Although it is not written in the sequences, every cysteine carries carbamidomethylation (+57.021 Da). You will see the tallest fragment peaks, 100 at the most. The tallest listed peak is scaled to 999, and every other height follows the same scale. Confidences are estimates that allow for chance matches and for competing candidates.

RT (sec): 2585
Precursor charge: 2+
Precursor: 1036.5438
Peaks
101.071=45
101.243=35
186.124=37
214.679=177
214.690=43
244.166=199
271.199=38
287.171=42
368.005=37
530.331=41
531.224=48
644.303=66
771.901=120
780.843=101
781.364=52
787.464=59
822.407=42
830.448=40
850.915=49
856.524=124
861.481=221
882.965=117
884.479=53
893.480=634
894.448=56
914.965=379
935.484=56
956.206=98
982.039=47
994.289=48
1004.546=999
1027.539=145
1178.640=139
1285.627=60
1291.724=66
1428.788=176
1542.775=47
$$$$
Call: TGQPM(+15.99)IHIYLDKETGKPK (confidence 99%)
Elemental formula: C92H150N24O28S
Mass error: -2.0 ppm
Share of listed intensity explained: 78%
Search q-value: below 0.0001
From protein: RNA-binding protein EWS (Ewsr1, Q61545)
Taxon: Mus musculus
Neutral mass: 2071.073 Da
Stretches of unproven order: T1-Q3, P4-M5, Y9-D11, K12-E13, P17-K18
Peak annotations: 244.166 is y2, 530.331 is y5, 787.464 is y7, 1178.640 is y10, 1291.724 is y11, 1428.788 is y12, 893.480 is y15^2+, 531.224 is b5, 644.303 is b6, 781.364 is b7, 894.448 is b8, 1285.627 is b11, 1542.775 is b13, 822.407 is b14^2+, 850.915 is b15^2+, 914.965 is b16^2+, 884.479 is y8-H2O, 861.481 is y15-CH4SO^2+, 830.448 is b8-CH4SO, 1004.546 is precursor-CH4SO^2+, 1027.539 is precursor-H2O^2+, 186.124 is int GK, 287.171 is int TGK, 101.071 is immonium Q

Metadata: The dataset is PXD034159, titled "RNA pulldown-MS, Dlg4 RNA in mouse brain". Species sampled: Mus musculus. The enzyme used for digestion was trypsin. MS used: Q Exactive HF.